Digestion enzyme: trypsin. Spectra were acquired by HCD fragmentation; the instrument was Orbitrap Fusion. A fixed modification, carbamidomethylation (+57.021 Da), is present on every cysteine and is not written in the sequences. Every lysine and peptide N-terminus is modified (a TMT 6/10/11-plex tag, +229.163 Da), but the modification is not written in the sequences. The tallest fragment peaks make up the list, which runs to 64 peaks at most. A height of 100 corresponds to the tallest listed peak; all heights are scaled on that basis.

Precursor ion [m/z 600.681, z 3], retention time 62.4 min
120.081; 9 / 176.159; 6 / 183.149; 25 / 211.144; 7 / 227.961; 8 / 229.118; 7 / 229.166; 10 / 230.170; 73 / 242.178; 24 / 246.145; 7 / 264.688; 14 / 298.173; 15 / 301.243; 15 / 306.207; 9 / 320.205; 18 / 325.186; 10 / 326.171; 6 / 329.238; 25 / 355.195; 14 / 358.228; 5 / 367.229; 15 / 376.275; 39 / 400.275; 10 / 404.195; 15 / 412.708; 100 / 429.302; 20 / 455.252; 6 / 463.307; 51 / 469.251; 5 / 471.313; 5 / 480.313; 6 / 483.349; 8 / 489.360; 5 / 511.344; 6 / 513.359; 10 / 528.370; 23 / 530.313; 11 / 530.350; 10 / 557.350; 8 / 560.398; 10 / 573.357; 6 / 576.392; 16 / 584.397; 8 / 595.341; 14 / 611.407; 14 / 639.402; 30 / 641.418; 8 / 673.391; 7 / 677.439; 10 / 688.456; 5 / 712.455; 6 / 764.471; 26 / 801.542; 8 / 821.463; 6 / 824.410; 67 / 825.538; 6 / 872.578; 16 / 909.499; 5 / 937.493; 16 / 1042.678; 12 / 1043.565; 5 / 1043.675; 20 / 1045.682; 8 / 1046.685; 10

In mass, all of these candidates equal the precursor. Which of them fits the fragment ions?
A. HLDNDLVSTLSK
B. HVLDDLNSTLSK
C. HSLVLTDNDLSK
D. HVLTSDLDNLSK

HLDNDLVSTLSK, candidate A. Matched fragment ions of the b and y series: 14 for A, 6 for B, 4 for C and 4 for D.

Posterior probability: 0.99
Explained peaks: b(5)²⁺ (412.708) | cleaved tag (230.170) | b(5) (824.410) | y(2) (463.307) | y(1) (376.275) | y(5) (764.471) | y(3) (576.392) | b(6) (937.493) | b(3)²⁺ (298.173) | b(5)-NH3²⁺ (404.195) | b(1) (367.229) | b(4)²⁺ (355.195) | b(3) (595.341) | y(4) (677.439) | int(LD) (229.118) | b(2) (480.313) | b(6)²⁺ (469.251) | a(6) (909.499)